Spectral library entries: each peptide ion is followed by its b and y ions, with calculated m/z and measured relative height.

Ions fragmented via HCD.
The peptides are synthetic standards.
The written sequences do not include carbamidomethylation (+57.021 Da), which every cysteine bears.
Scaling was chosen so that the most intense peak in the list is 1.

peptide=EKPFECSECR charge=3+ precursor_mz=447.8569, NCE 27
168.078,"0.01" "y2^2"
175.119,"0.08" "y1"
232.600,"0.01" "y3^2"
258.145,"0.02" "b2"
276.116,"0.06" "y4^2"
316.158,"0.01" "b5^2"
335.150,"0.50" "y2"
356.131,"0.15" "y5^2"
420.652,"0.01" "y6^2"
464.192,"0.49" "y3"
494.187,"0.01" "y7^2"
502.266,"0.03" "b4"
542.713,"0.17" "y8^2"
551.224,"1.00" "y4"
584.226,"0.01" "b9^2"
606.760,"0.04" "y9^2"
631.309,"0.08" "b5"
711.255,"0.38" "y5"
791.339,"0.01" "b6"
840.297,"0.07" "y6"
878.371,"0.01" "b7"
987.366,"0.03" "y7"
1084.419,"0.01" "y8"

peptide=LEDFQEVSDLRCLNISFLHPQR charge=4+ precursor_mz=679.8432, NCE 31
175.119,"0.14" "y1"
243.134,"1.00" "b2"
269.148,"0.14" "y4^2"
303.178,"0.02" "y2"
325.690,"0.09" "y5^2"
358.161,"0.61" "b3"
399.224,"0.05" "y6^2"
400.230,"0.73" "y3"
442.741,"0.15" "y7^2"
499.283,"0.06" "y8^2"
505.229,"0.07" "b4"
537.289,"0.46" "y4"
551.972,"0.31" "y13^3"
556.304,"0.06" "y9^2"
590.314,"0.06" "y14^3"
612.846,"0.03" "y10^2"
619.325,"0.22" "y15^3"
633.288,"0.05" "b5"
650.373,"0.23" "y5"
652.348,"0.35" "y16^3"
695.362,"0.48" "y17^3"
738.048,"0.30" "y18^3"
770.912,"0.05" "y12^2"
787.071,"0.25" "y19^3"
797.442,"0.22" "y6"
825.413,"0.58" "y20^3"
827.454,"0.33" "y13^2"
861.399,"0.04" "b7"
868.427,"0.20" "y21^3"
884.474,"0.52" "y7"
884.967,"0.14" "y14^2"
928.483,"0.65" "y15^2"
978.018,"0.44" "y16^2"
997.558,"0.07" "y8"
1042.539,"0.48" "y17^2"
1106.568,"0.11" "y18^2"
1111.601,"0.06" "y9"

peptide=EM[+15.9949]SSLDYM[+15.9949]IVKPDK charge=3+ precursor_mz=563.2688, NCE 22
147.113,"0.05" "y1"
277.085,"0.06" "b2"
293.682,"0.01" "y5^2"
350.224,"0.01" "y6^2"
359.193,"0.06" "y3"
423.741,"0.04" "y7^2"
487.287,"0.04" "y4"
505.273,"0.19" "y8^2"
586.356,"0.04" "y5"
619.328,"0.40" "y10^2"
662.844,"0.37" "y11^2"
679.260,"0.01" "b6"
699.440,"0.04" "y6"
706.361,"1.00" "y12^2"
713.833,"0.02" "b12^2"
771.347,"0.01" "b13^2"
779.878,"0.03" "y13^2"
846.475,"0.01" "y7"

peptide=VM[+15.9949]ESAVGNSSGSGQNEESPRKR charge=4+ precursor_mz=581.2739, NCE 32
175.119,"0.07" "y1"
247.111,"0.09" "b2"
322.204,"0.02" "y5^2"
376.154,"0.05" "b3"
386.725,"0.03" "y6^2"
429.885,"0.02" "y11^3"
463.186,"0.05" "b4"
508.268,"0.08" "y8^2"
534.223,"0.19" "b5"
572.297,"0.06" "y9^2"
600.808,"0.30" "y10^2"
633.291,"0.12" "b6"
644.324,"0.28" "y11^2"
672.834,"1.00" "y12^2"
690.313,"0.10" "b7"
716.350,"0.67" "y13^2"
759.866,"0.25" "y14^2"
804.356,"0.04" "b8"
845.399,"0.07" "y16^2"